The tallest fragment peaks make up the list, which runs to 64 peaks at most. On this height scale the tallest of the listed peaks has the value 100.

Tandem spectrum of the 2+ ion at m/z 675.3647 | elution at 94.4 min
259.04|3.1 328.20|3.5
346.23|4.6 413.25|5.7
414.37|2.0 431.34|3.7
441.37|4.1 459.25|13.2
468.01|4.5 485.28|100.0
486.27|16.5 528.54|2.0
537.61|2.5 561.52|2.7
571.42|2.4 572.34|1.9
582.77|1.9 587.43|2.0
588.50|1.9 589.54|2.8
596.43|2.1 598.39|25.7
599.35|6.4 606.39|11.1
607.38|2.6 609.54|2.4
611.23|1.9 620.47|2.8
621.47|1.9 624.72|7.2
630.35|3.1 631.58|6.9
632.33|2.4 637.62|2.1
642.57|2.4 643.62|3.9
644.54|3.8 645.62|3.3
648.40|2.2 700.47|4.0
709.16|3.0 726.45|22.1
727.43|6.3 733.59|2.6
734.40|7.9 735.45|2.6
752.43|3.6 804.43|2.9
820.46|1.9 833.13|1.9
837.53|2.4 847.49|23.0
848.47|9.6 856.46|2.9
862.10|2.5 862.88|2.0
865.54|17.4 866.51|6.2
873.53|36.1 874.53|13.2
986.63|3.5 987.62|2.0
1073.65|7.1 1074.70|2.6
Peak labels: 485.28 (y4); 598.39 (y5); 726.45 (y6); 873.53 (y7); 986.63 (y8); 1073.65 (y9); 752.43 (b6); 865.54 (b7); 856.46 (y7-NH3); 259.04 (b2-H2O); 346.23 (b3-H2O); 459.25 (b4-H2O); 606.39 (b5-H2O); 734.40 (b6-H2O); 847.49 (b7-H2O); 486.27 (y4 iso1); 599.35 (y5 iso1); 607.38 (b5-H2O iso1); 727.43 (y6 iso1); 866.51 (b7 iso1); 874.53 (y7 iso1); 987.62 (y8 iso1); 1074.70 (y9 iso1)
Best candidate: EFSIFQIPVNR [confident, 99%]
Elemental formula: C63H96N16O17; Calculated mass: 1348.7139 Da; Bonds covered: 6 of 10; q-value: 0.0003; Taxon: Mesomycoplasma hyopneumoniae; Order taken from the database: E1-F2, P8-R11

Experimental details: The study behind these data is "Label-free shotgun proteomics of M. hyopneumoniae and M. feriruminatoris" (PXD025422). Species in the dataset: Mesomycoplasma hyopneumoniae 232 and Mycoplasma feriruminatoris. Sample conditions: strain: 232; material: cells; medium: Hayflick medium without glucose with 0.5% sodium pyruvate; time: 48 h growth. The proteins underwent trypsin digestion. The peptide ions were fragmented by CID; the mass spectrometer was LTQ Orbitrap Velos. Fragments were measured at unit resolution, so match them within 0.5 m/z.